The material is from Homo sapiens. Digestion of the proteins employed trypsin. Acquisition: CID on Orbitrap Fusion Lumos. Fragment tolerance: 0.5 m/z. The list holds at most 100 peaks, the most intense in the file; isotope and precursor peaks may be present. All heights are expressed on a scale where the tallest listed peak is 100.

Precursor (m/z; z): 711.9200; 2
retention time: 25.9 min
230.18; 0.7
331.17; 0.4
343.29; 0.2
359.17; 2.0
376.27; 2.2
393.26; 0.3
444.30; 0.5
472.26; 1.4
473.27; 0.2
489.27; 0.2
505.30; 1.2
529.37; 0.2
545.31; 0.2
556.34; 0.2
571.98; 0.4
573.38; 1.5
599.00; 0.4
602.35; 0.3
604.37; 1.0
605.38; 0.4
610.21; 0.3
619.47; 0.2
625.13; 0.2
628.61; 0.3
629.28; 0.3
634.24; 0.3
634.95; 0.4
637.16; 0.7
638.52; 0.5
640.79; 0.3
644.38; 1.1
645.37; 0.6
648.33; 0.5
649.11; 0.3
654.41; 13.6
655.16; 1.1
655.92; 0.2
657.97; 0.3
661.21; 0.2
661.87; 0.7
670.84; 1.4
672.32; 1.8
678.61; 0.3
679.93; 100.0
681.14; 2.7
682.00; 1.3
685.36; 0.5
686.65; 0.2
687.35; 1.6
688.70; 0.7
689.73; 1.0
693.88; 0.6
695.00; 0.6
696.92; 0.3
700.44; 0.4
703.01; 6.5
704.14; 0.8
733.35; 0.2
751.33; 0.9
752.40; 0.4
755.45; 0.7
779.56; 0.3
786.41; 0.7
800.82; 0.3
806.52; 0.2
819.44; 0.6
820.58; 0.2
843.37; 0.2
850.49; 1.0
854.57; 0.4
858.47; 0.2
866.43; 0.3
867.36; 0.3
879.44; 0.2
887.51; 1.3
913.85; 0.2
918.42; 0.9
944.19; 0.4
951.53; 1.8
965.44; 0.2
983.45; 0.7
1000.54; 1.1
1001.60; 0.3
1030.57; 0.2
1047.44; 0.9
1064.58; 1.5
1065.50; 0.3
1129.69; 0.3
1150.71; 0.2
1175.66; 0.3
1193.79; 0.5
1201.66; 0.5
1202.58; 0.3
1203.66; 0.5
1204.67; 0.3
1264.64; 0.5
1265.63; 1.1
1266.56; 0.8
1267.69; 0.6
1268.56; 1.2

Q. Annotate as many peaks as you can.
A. 376.27 -> y1 +K(+229.16), 359.17 -> b1 +(+229.16)-E, 654.41 -> b4-H2O, 703.01 -> prec-H2O++

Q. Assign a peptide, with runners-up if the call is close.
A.
  (+229.16)-EITVM(+15.99)VEK(+229.16), probability 99%